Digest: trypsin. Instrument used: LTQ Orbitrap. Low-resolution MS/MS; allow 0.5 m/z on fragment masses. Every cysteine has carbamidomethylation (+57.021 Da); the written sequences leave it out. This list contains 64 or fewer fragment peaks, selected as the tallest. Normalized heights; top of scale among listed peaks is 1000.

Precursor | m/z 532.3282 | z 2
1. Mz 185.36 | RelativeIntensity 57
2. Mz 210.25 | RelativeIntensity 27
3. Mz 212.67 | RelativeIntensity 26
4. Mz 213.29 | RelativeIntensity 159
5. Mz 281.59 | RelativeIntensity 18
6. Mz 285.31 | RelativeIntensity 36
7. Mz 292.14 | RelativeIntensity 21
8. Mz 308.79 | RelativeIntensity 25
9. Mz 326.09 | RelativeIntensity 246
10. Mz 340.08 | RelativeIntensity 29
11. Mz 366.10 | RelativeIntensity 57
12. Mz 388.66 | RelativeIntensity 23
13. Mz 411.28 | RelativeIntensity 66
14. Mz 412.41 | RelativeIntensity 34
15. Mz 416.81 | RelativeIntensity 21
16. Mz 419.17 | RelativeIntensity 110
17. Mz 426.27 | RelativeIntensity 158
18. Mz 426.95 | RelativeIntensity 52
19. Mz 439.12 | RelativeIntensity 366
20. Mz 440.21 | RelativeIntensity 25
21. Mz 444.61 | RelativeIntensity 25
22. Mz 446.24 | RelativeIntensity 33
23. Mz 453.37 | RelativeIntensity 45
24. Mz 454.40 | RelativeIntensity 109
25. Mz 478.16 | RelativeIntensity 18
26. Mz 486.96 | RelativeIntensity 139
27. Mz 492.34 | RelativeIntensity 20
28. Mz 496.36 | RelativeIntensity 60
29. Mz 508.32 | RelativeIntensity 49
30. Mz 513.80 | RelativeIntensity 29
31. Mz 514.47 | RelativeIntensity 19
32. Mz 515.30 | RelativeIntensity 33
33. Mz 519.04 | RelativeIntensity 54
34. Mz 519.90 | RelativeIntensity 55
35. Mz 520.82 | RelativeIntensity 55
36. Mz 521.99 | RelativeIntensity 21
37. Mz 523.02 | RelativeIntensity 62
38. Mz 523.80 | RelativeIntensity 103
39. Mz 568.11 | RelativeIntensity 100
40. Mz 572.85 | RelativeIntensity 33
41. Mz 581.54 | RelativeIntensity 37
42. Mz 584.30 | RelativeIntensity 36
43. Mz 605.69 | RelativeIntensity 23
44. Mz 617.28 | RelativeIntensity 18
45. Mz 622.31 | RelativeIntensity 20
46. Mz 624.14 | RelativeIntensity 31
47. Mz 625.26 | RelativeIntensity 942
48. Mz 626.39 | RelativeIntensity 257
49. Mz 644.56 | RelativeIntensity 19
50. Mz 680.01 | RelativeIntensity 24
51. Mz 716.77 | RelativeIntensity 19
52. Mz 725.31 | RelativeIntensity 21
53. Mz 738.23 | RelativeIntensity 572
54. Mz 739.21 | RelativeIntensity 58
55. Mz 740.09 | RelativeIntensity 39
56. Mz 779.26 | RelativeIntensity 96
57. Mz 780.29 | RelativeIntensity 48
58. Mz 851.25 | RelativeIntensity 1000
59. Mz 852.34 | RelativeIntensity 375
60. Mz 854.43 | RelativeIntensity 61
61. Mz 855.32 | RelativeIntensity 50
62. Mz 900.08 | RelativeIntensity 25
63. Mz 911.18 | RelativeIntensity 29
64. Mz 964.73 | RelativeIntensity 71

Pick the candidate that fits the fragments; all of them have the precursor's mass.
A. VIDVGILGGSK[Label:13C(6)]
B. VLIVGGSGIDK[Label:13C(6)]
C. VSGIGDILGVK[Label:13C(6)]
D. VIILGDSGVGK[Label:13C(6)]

Select D (VIILGDSGVGK[Label:13C(6)]).

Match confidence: 0.99
Ions assigned: 213.29 [b2], 292.14 [y3-NH3], 326.09 [b3], 366.10 [y4], 411.28 [a4], 426.27 [y9 2+], 439.12 [b4], 440.21 [b4 iso1], 478.16 [b5-H2O], 496.36 [b5], 568.11 [y6], 625.26 [y7], 626.39 [y7 iso1], 738.23 [y8], 739.21 [y8 iso1], 851.25 [y9], 852.34 [y9 iso1], 854.43 [b9]